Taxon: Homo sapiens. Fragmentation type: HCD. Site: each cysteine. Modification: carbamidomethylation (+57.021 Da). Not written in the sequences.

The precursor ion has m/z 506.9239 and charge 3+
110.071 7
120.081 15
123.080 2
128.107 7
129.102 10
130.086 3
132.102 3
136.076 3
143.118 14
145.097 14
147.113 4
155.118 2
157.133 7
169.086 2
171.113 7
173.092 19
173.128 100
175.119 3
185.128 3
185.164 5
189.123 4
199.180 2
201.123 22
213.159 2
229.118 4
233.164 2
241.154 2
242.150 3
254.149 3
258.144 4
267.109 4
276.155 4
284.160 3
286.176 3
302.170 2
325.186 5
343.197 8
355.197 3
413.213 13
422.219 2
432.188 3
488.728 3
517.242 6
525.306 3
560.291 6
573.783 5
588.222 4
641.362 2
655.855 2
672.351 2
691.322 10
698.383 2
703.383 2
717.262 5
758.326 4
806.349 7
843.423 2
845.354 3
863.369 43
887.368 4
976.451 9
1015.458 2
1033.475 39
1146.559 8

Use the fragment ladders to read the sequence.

The precursor at m/z 506.9239, charge 3+, has a neutral mass of 1517.750 Da.

y ions in order from the C-terminus, measured from water plus a proton (19.018):
y1 147.113: +128.095 = K
y2 276.155: +129.042 = E
y3 413.213: +137.058 = H
y5 691.322: +278.109 = possibly D + Y, or F + M
y6 806.349: +115.027 = D
y7 863.369: +57.020 = G
y8 976.451: +113.082 = L/I
y9 1033.475: +57.024 = G
y10 1146.559: +113.084 = L/I
Beyond the last y ion, up to the whole peptide (MH+): 372.20 = an unresolved gap

b series, read from the N-terminus, beginning at a proton (1.007):
b2 201.123: +200.116 = possibly L/I + S, or T + V
b3 302.170: +101.047 = T

The complement of y 1146.559 lies 71.04 from b 302.170: A

Result: <gap 200.116>TALGLGD<gap 278.109>HEK, incomplete where a mass is shown. I and L are not distinguished.

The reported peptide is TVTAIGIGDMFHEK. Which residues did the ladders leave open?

TV accounts for the 200.116 gap (calc. 200.116).
MF accounts for the 278.109 gap (calc. 278.109).
Calculated mass 1517.755 Da; observed 1517.750 Da.

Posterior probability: 99%
Assignments: 110.071 H immonium; 120.081 F immonium; 129.102 y1-H2O; 130.086 y1-NH3; 143.118 internal IG-CO; 145.097 internal TA-CO; 147.113 y1; 157.133 internal AI-CO; 171.113 internal IG; 173.092 internal TA; 173.128 a2; 185.128 internal AI; 201.123 b2; 242.150 internal AIG; 258.144 y2-H2O; 267.109 internal HE; 276.155 y2; 284.160 b3-H2O; 286.176 internal TAI; 302.170 b3; 343.197 internal TAIG; 355.197 b4-H2O; 413.213 y3; 432.188 y7 2+; 488.728 y8 2+; 517.242 y9 2+; 525.306 b6-H2O; 573.783 y10 2+; 691.322 y5; 806.349 y6; 845.354 y7-H2O; 863.369 y7; 976.451 y8; 1015.458 y9-H2O; 1033.475 y9; 1146.559 y10